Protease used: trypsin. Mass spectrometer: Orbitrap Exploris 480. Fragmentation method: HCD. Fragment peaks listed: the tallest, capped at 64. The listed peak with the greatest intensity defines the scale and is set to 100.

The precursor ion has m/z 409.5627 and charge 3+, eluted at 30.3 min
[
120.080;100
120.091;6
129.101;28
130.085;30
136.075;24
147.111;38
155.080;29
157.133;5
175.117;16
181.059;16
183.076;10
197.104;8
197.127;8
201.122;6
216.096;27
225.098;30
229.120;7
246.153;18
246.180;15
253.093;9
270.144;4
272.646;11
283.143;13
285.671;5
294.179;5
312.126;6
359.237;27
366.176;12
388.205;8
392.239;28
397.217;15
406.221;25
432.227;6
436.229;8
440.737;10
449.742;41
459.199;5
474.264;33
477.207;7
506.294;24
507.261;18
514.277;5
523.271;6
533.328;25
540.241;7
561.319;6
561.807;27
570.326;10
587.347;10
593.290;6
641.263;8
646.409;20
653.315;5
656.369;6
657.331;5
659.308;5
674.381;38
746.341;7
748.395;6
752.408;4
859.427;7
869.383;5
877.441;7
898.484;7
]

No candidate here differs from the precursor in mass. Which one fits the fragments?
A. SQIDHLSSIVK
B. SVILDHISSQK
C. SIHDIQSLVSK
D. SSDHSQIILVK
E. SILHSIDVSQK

A.

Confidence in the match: 0.99
Fragment matches: 147.111 [y(1)] | 246.180 [y(2)] | 533.328 [y(5)] | 646.409 [y(6)] | 392.239 [y(7)++] | 898.484 [y(8)] | 506.294 [y(9)++] | 570.326 [y(10)++] | 216.096 [b(2)] | 129.101 [y(1)-H2O] | 130.085 [y(1)-NH3] | 561.319 [y(10)-H2O++] | 561.807 [y(10)-NH3++] | 366.176 [internal IDH]